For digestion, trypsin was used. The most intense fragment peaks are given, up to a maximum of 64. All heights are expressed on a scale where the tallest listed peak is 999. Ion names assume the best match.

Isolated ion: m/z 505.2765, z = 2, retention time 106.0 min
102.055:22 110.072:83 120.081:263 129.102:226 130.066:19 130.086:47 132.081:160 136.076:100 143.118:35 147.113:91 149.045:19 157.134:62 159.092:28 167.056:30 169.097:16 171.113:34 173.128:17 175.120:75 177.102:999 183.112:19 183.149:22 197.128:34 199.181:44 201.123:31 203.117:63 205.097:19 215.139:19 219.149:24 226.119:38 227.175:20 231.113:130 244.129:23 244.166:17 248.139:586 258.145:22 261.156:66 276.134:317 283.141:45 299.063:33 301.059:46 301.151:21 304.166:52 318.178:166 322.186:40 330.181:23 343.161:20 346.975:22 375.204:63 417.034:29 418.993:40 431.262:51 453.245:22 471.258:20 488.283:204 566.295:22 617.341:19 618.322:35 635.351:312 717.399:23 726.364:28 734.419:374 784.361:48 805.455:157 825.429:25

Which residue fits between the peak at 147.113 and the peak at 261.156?
Gap of 114.043 observed, consistent with residue mass 114.043 for asparagine (N).

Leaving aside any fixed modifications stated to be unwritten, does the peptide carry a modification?
Yep: carbamidomethylation on the N-terminus.

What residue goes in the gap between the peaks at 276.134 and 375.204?
The two peaks differ by 99.070; this matches valine (V), residue mass 99.068.

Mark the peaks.
a1 = 177.10, a2 = 248.14, y7 = 734.42, b2 = 276.13, y6 = 635.35, Imm-F = 120.08, y1-H2O = 129.10, y5 = 488.28, y3 = 318.18, y8 = 805.46, y1 = 147.11, y2 = 261.16, b3 = 375.20, internal VFG = 304.17, y4 = 431.26, y1-NH3 = 130.09, internal AV-CO = 143.12, y6-NH3 = 618.32, internal AV = 171.11, y2-NH3 = 244.13, y7-NH3 = 717.40, y3-NH3 = 301.15, y5-NH3 = 471.26, b1 = 205.10

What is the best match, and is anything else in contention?
* [Carbamidomethyl]-FAVFGLGNK (strong)

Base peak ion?
The peak at m/z 177.102 comes from a1, that is, the first residue (F), charge 1+, minus CO.